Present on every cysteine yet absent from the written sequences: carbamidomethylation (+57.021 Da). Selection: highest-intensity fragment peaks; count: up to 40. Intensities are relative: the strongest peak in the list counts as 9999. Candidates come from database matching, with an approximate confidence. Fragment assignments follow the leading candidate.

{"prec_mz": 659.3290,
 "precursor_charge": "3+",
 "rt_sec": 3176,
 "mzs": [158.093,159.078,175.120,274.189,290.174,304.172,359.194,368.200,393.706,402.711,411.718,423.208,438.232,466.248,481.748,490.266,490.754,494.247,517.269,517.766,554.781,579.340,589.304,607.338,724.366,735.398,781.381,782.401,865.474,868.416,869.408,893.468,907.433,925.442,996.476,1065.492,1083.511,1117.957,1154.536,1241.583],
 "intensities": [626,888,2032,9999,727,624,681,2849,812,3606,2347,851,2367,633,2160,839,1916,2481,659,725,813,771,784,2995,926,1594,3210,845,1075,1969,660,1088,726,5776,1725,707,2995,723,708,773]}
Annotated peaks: y1-NH3 = 158.09, internal SA = 159.08, y1 = 175.12, y2 = 274.19, b5++ = 304.17, b6-H2O++ = 359.19, b6++ = 368.20, b7-H2O++ = 402.71, b7++ = 411.72, b3 = 423.21, b8-H2O++ = 438.23, b9-H2O++ = 481.75, y4 = 490.27, b9++ = 490.75, b4 = 494.25, b10-H2O++ = 517.27, b10-NH3++ = 517.77, b11++ = 554.78, a5 = 579.34, b5 = 607.34, y6 = 724.37, b6 = 735.40, y7 = 781.38, a8 = 865.47, y8 = 868.42, b8 = 893.47, y9-H2O = 907.43, y9 = 925.44, y10 = 996.48, y11-H2O = 1065.49, y11 = 1083.51, y12 = 1154.54, y13 = 1241.58
Match: ERHALQSASAGSGSFTDVR - very strong
Modified residues: none
Precursor mass error: +7.3 ppm
Matched intensity: 92%
From protein: Fibronectin (Fn1, P11276)
Protein positions: 272-290
Taxon: Mus musculus
Measured neutral mass: 1974.965 Da
Peptide ends: one end was not made by the enzyme
Stretches of unproven order: E1-H3, S14-F15, T16-D17

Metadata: Species sampled: Mus musculus. Study of the proteome of extracellular vesicles released by wild-type mouse AML12 hepatocytes, examining fibronectin (FN1) as an EV constituent. EVs were purified from serum-free conditioned medium by differential ultracentrifugation and analysed by shotgun proteomics; no comparison groups are present in the deposited runs. Sample conditions: strain: AML12; material: extracellular vesicles from hepatocyte conditioned medium; genotype: wild type; medium: serum-free medium; time: 48 h conditioning; extract: ultracentrifugation EV pellet. Digestion: trypsin. The instrument used was Q Exactive.